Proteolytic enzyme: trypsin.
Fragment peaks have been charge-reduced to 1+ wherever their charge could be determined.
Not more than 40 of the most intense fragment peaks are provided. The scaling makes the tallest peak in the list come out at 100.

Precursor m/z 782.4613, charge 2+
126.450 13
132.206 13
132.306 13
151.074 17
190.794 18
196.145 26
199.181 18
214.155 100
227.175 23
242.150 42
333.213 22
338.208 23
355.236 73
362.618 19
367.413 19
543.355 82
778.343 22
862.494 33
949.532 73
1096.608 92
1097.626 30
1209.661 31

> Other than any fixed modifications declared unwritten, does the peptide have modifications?
None.

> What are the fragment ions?
y3+ at 333.21; y5+ at 543.36; y8+ at 862.49; y9+ at 949.53; y10+ at 1096.61; b2+ at 242.15; b3+ at 355.24; b3-NH3+ at 338.21; a2+ at 214.16; int(IL-CO) at 199.18; int(IL) at 227.18

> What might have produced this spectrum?
QILLFSATFPLSVK
Estimated probability: 0.99

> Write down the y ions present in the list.
y3, y5, y8, y9 and y10.

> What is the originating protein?
RNA helicase (LOC118281599, A0A2H1W8U6, Spodoptera frugiperda), residues 233 to 246 (not unique: other genes encoding it, 1).

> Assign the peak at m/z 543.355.
That's y5+ at m/z 543.355, in other words the last 5 residues (PLSVK), charge 1+.